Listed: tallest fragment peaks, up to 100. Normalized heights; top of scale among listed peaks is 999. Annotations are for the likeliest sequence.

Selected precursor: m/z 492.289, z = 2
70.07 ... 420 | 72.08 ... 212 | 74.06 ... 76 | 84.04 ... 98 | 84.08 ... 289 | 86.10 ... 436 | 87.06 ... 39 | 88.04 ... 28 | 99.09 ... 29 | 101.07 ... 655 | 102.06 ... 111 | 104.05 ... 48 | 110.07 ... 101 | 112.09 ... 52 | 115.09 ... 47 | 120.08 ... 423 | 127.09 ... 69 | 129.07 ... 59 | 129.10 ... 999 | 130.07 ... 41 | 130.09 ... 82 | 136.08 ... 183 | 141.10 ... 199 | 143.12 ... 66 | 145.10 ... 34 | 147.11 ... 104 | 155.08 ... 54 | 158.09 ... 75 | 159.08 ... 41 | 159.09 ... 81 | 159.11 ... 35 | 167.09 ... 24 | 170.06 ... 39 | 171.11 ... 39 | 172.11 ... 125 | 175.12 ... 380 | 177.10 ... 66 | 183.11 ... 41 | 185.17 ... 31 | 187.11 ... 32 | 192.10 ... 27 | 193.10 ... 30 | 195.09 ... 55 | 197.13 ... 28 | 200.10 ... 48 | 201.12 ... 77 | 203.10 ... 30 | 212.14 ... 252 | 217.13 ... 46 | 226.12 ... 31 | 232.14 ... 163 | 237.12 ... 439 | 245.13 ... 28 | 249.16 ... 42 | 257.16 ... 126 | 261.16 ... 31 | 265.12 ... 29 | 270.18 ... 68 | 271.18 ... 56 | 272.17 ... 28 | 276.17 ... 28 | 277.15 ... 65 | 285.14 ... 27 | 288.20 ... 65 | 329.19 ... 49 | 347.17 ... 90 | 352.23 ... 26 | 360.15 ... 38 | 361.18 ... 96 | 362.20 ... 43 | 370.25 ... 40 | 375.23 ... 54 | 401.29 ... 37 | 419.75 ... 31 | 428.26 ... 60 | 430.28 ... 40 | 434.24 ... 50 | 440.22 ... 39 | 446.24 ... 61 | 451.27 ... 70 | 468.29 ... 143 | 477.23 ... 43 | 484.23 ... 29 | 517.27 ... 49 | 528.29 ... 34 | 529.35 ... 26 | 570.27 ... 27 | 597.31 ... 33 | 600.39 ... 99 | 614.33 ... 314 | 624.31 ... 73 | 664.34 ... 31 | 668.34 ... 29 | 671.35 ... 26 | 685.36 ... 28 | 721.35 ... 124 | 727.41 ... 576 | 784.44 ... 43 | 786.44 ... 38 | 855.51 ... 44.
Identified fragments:
Imm-K-NH3: 84.08
Imm-L/I: 86.10
a1: 101.07
Imm-R-NH3: 112.09
b1: 129.07
Imm-Y: 136.08
y1-NH3: 158.09
y1: 175.12
b2: 257.16
y2-NH3: 271.18
y2: 288.20
b3-H2O: 352.23
b3: 370.25
y6-NH3(2+): 419.75
y6(2+): 428.26
y3-NH3: 434.24
internal LYY: 440.22
y3: 451.27
y4-NH3: 597.31
y4: 614.33
y5: 727.41
y6: 855.51
Proposed sequence: (+57.02)-AKLYYLR, 90%
Modifications: carbamidomethylation on the N-terminus; Chemical formula: C47H74N12O11; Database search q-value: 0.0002; Protein: Large ribosomal subunit protein bL19 (rplS, A0ABY6ICF9); Taxon: Streptomyces peucetius; Precursor neutral mass: 982.563 Da; Residues the ladder does not order: none

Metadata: Source organism: Streptomyces peucetius subsp. caesius. The protease here was trypsin. Instrument: Q Exactive HF, HCD.